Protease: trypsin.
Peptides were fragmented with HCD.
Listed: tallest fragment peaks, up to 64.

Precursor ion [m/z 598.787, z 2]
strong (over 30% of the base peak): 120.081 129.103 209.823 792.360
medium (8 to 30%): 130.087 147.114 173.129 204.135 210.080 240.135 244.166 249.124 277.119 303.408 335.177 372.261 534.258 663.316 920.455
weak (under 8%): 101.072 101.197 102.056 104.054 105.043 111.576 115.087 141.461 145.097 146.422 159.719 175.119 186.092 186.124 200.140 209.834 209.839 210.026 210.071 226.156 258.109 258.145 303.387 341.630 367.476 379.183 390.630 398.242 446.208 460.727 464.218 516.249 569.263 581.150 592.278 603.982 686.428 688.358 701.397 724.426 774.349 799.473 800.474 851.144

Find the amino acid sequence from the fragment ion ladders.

With m/z 598.787 and charge 2+, the precursor has a neutral mass of 1195.559 Da.

The y ions, taken from the C-terminus, build up from water plus a proton (19.018):
y1 147.114: +128.096 = K
y2 204.135: +57.021 = G
y3 335.177: +131.042 = M
y4 464.218: +129.041 = E
y5 592.278: +128.060 = Q
y6 663.316: +71.038 = A
y7 792.360: +129.044 = E
y8 920.455: +128.095 = K
Gap from the last y ion to MH+: 276.11 = a mass that would fit E + F

b ladder as read from the N-terminus, with a proton (1.007) as the base:
b2 277.119: +276.112 = a mass that would fit E + F
b4 534.258: +257.139 = a mass that would fit E + K, or R + T

The steps fix [276.112]KEAQEMGK, where a mass stands for residues that they leave open.

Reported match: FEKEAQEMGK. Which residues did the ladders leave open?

FE accounts for the 276.112 gap (calc. 276.111).
Its calculated mass is 1195.554 Da, and the precursor gives 1195.559.

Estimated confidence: near certain, 99%
Marked peaks:
101.072,immonium Q
102.056,immonium E
104.054,immonium M
120.081,immonium F
129.103,y1-18
130.087,y1-17
147.114,y1
186.124,y2-18
204.135,y2
249.124,a2
277.119,b2
335.177,y3
446.208,y4-18
460.727,y8(2+)
464.218,y4
516.249,b4-18
534.258,b4
592.278,y5
663.316,y6
774.349,y7-18
792.360,y7
920.455,y8